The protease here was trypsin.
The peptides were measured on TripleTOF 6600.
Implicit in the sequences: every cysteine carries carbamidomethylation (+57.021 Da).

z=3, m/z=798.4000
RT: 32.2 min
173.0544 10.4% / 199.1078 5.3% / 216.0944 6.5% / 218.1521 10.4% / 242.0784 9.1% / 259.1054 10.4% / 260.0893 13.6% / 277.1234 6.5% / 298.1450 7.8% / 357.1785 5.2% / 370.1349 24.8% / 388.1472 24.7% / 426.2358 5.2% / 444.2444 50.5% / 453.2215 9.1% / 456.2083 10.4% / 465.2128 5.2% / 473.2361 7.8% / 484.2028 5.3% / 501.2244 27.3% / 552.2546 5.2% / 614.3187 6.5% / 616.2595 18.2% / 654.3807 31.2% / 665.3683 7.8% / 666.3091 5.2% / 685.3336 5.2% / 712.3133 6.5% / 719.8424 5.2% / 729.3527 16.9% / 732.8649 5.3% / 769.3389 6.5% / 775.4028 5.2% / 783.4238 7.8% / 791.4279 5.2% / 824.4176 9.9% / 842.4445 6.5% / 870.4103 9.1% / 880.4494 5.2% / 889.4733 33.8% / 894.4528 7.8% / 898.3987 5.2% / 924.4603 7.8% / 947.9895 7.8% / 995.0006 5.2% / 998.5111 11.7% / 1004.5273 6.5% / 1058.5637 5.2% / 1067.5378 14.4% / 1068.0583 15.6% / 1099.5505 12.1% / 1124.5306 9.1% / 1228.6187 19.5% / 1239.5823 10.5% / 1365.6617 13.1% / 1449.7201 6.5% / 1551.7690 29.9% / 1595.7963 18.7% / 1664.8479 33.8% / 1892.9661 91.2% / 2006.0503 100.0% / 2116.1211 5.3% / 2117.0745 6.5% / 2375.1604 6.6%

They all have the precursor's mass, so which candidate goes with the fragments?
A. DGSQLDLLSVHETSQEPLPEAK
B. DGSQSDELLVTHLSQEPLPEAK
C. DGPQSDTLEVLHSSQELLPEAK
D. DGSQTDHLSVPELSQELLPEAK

It is A, DGSQLDLLSVHETSQEPLPEAK.

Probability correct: 99%
Fragment matches: {"173.0544": "b2", "218.1521": "y2", "242.0784": "b3-H2O", "260.0893": "b3", "357.1785": "internal-QLD", "370.1349": "b4-H2O", "388.1472": "b4", "426.2358": "y4-H2O", "444.2444": "y4", "473.2361": "a5", "484.2028": "b5-NH3", "501.2244": "b5", "616.2595": "b6", "654.3807": "y6", "712.3133": "b7-NH3", "729.3527": "b7", "732.8649": "y13²⁺", "783.4238": "y7", "824.4176": "b8-H2O", "870.4103": "b16²⁺", "880.4494": "y16-H2O²⁺", "889.4733": "y16²⁺", "894.4528": "y8-NH3", "995.0006": "y18-NH3²⁺", "998.5111": "y9", "1058.5637": "y19-H2O²⁺", "1067.5378": "y19²⁺", "1099.5505": "y10", "1228.6187": "y11", "1365.6617": "y12", "1551.7690": "y14", "1664.8479": "y15", "1892.9661": "y17", "2006.0503": "y18", "2116.1211": "y19-H2O", "2117.0745": "y19-NH3"}